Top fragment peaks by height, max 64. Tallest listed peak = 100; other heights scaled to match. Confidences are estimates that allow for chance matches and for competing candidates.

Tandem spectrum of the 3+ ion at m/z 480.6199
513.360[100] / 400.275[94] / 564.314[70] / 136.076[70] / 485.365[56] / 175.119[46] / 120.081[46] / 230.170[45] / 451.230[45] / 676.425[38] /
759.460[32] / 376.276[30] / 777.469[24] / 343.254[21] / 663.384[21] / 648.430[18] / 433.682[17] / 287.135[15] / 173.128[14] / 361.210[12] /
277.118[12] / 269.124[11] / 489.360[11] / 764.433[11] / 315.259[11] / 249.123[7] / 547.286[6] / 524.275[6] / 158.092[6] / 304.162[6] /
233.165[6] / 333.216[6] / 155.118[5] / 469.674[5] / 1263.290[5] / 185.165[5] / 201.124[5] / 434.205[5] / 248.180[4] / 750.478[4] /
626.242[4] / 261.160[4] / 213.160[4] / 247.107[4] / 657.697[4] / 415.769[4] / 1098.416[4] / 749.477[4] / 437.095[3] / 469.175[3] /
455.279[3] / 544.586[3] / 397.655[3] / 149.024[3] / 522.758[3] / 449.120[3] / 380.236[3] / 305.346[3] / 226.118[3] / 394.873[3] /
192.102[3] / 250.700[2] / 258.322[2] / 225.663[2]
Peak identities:
175.119  y1+ +R
304.162  y2+ +E
451.230  y3+ +F
226.118  y3++
564.314  y4+ +L
663.384  y5+ +V
764.433  y6+ +T
343.254  b1+ +(+229.16)-L
400.275  b2+ +G
513.360  b3+ +I
676.425  b4+ +Y
777.469  b5+ +T
158.092  y1-NH3+
287.135  y2-NH3+
434.205  y3-NH3+
547.286  y4-NH3+
759.460  b5-H2O+
315.259  a1+
485.365  a3+
648.430  a4+
749.477  a5+
173.128  int. TV-CO
185.165  int. VL-CO
201.124  int. TV
213.160  int. VL
233.165  int. LF-CO
249.123  int. FE-CO
261.160  int. LF
277.118  int. FE
120.081  immonium F
136.076  immonium Y
230.170  tag ion
Proposed sequence: (+229.16)-LGIYTVLFER
Confidence: 99%
Modifications: a TMT 6/10/11-plex tag on the N-terminus
Molecular formula: C66[13C]4H111N14[15N]O17
Calculated mass: 1438.8387 Da
Error: -0.6 ppm
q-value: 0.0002
Observed mass: 1438.838 Da
Residues whose order the peaks leave open: none

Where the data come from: Sample from Homo sapiens. Sample details: material: lung tissue; clinical group: never-smoker lung adenocarcinoma without EGFR or ALK alteration; extract: tryptic peptides, high-pH reversed-phase fraction, global proteome; fraction: 4. Digest: trypsin. Recorded with HCD fragmentation (instrument: Q Exactive).